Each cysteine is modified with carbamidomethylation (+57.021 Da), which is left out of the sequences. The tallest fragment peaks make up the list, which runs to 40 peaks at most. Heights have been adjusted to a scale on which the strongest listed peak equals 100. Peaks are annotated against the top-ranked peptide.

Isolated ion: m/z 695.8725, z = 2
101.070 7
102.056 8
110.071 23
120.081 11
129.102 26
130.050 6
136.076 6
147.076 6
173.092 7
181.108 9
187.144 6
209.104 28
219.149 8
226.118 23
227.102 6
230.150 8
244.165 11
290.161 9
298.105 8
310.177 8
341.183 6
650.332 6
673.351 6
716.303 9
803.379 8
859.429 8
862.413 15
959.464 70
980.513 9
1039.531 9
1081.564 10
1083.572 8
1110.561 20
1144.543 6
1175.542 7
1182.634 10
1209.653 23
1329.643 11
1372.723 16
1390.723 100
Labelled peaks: y2 +KY (310.18), y10 (1083.57), y11 +V (1182.63), b2 +HA (209.10), b10 (980.51), b11 +T (1081.56), b12 +K (1209.65), b3-H2O (290.16), a2 (181.11), immonium E (102.06), immonium H (110.07), immonium Y (136.08)
Best candidate: HAVSEGTKAVTKY (0.90)
Monoisotopic mass: 1389.7252 Da
Error: +3.7 ppm
Bonds covered: 5 of 12
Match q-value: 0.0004
Measured neutral mass: 1389.730 Da
Residues whose order the peaks leave open: H1-A2, S4-V10

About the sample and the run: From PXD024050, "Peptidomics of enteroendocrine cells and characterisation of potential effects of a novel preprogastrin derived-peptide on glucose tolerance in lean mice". The sample was taken from Mus musculus. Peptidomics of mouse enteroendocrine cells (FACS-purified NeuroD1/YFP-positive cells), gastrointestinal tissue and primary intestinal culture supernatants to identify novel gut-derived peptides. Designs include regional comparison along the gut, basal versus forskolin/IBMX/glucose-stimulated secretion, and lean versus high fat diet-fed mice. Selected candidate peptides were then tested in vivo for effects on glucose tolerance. Proteolytic digestion was not part of the sample preparation. The peptides were measured on Q Exactive.